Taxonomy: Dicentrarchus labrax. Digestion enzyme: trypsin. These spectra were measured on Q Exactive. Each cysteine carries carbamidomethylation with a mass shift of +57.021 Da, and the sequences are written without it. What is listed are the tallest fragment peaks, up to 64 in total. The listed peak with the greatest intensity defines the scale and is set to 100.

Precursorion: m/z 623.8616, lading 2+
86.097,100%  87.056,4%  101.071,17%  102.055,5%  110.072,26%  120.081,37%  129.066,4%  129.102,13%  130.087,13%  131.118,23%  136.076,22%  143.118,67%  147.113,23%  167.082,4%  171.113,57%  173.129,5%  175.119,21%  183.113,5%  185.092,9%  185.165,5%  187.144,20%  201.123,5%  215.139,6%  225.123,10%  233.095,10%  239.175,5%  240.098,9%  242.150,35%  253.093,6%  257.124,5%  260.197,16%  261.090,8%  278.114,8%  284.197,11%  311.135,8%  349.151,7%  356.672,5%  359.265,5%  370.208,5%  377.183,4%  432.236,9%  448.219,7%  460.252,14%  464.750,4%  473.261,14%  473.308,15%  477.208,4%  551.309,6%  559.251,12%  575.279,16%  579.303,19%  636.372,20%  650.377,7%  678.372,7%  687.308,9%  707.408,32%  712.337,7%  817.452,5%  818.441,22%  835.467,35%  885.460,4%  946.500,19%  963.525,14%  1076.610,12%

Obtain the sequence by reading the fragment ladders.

The precursor at m/z 623.8616 with charge 2+ has a neutral mass of 1245.709 Da.

y ions, from the C-terminus, starting at water plus a proton (19.018):
y1 147.113: +128.095 = K
y2 260.197: +113.084 = L/I
y3 359.265: +99.068 = V
y4 473.308: +114.043 = N
y5 636.372: +163.064 = Y
y6 707.408: +71.036 = A
y7 835.467: +128.059 = Q
y8 963.525: +128.058 = Q
y9 1076.610: +113.085 = L/I
Delta (MH+ - last y): 170.11 = a mass that would fit A + V, or G + L/I

Take a proton (1.007) as the start and read the b series from the N-terminus:
b2 171.113: +170.106 = a mass that would fit A + V, or G + L/I
b3 284.197: +113.084 = L/I

That gives {170.106}LQQAYNVLK; these steps do not settle the rest. Each L may be isoleucine.

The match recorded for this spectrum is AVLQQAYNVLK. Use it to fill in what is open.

The gap of 170.106 is AV, calculated 170.106.
Whole peptide: calculated 1245.708 Da, measured 1245.709.

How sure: high
Matched peaks:
m/z 86.097: Imm-L/I
m/z 87.056: Imm-N
m/z 101.071: Imm-Q
m/z 129.102: y1-H2O
m/z 130.087: y1-NH3
m/z 136.076: Imm-Y
m/z 143.118: a2
m/z 147.113: y1
m/z 171.113: b2
m/z 242.150: int. LQ
m/z 257.124: int. QQ
m/z 260.197: y2
m/z 278.114: int. YN
m/z 284.197: b3
m/z 349.151: int. AYN
m/z 359.265: y3
m/z 370.208: int. LQQ
m/z 377.183: int. YNV
m/z 448.219: int. AYNV
m/z 473.308: y4
m/z 477.208: int. QAYN
m/z 636.372: y5
m/z 707.408: y6
m/z 818.441: y7-NH3
m/z 835.467: y7
m/z 946.500: y8-NH3
m/z 963.525: y8
m/z 1076.610: y9